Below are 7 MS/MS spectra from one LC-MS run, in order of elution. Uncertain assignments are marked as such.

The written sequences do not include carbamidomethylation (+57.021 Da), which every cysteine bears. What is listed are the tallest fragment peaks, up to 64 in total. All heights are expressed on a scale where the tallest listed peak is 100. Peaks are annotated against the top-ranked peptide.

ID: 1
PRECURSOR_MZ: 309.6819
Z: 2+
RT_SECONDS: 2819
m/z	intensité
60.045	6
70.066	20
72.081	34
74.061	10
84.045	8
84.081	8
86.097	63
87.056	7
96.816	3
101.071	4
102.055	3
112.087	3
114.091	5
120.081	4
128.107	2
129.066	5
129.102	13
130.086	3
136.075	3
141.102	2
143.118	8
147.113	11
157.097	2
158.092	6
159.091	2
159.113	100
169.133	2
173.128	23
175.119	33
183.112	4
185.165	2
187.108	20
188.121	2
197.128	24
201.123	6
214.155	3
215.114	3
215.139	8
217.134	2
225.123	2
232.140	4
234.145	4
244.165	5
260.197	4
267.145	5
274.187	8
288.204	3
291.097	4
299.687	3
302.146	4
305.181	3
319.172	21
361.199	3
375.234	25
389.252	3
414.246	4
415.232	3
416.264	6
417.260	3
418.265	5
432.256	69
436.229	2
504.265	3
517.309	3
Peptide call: no reliable match

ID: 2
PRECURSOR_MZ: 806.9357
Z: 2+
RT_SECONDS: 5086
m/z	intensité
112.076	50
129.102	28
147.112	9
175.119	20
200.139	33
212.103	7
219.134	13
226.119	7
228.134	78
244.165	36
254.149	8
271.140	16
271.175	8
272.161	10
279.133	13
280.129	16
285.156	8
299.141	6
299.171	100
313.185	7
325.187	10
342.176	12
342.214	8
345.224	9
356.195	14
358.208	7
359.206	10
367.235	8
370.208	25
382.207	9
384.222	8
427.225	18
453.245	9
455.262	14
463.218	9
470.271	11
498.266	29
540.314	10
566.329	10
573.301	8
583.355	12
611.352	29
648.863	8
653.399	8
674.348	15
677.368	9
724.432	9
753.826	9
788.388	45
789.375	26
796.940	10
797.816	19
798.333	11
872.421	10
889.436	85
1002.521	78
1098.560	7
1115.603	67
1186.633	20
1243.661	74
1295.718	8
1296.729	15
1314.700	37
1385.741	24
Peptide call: none found

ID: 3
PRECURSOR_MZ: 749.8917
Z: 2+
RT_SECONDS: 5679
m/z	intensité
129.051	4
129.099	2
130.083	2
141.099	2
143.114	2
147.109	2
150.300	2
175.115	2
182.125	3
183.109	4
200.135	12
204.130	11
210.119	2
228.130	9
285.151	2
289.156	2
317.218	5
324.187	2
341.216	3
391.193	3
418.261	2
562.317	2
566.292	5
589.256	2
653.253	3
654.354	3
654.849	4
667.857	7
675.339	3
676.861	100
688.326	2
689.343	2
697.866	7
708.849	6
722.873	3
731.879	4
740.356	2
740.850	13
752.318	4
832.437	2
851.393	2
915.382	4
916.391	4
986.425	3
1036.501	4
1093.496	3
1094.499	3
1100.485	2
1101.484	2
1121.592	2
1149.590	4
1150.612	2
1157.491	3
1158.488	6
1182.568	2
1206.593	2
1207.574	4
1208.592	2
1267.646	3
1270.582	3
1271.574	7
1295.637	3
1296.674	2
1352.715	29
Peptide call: unknown
Some peaks fit a peptide that may have been co-isolated: QVLGNAYVM(ox)DSER [z=2] - b3 341.216, y3 391.193, y5 653.253, y7 915.382, y8 986.425, y10 1157.491

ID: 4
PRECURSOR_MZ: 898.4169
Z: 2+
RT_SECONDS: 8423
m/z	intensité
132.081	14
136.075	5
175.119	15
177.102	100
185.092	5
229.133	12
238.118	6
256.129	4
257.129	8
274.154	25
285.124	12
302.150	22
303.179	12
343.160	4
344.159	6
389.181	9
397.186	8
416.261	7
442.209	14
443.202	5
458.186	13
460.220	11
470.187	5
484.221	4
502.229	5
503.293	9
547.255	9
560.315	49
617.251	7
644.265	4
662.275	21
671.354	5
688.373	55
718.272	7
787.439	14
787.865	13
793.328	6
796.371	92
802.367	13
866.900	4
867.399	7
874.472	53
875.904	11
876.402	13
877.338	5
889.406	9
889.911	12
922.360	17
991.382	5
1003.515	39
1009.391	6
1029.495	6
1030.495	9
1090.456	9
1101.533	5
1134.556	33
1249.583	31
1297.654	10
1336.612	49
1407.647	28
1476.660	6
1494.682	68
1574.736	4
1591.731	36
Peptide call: no reliable match

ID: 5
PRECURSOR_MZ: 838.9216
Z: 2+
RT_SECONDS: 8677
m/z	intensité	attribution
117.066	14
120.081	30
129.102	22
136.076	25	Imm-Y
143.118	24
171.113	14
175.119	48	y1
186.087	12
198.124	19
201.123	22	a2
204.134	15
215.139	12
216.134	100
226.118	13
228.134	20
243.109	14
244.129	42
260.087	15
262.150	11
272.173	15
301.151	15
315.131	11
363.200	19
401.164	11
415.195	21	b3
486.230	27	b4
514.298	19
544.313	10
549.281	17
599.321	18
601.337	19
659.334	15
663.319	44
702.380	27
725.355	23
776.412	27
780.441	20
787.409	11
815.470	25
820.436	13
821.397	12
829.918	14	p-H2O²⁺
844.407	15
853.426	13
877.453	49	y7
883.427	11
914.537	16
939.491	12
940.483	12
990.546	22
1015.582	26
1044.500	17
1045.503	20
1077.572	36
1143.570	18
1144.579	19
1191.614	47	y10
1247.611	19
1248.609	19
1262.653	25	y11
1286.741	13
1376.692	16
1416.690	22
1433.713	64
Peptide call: LDWAQVSPSQVQYR
ID confidence: 40%
Close rivals: -

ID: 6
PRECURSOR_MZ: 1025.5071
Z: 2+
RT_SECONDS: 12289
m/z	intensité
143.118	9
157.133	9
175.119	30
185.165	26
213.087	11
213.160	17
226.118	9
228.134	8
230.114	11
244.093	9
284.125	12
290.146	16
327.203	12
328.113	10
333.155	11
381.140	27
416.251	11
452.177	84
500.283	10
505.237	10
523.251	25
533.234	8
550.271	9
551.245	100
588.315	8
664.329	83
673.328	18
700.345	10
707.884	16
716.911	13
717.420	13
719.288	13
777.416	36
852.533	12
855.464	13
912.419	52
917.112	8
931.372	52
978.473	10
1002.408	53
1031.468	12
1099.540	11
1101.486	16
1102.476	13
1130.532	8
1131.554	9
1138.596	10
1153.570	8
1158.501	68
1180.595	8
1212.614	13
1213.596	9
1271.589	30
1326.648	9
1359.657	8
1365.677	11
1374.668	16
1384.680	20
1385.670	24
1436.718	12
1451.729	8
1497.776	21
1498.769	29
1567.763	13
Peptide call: unidentified

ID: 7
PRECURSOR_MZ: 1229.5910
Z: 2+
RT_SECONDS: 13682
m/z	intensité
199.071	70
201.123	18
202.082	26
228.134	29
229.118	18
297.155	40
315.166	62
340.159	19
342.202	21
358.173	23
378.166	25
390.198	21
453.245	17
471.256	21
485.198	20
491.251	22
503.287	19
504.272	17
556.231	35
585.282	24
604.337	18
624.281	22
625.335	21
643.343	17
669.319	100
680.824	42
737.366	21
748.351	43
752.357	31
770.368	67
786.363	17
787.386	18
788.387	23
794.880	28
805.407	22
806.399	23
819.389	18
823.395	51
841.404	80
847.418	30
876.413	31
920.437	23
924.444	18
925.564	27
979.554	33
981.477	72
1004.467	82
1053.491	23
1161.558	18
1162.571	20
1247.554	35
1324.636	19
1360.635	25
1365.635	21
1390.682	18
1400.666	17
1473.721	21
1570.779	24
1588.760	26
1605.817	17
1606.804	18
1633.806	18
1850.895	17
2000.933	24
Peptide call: unknown

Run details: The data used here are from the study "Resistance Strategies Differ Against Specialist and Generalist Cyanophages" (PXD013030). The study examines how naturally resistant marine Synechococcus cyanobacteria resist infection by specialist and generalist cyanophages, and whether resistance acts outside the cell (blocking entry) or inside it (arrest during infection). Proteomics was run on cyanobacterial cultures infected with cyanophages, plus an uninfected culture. The protease here was trypsin. Instrument: Q Exactive; fragmentation: HCD.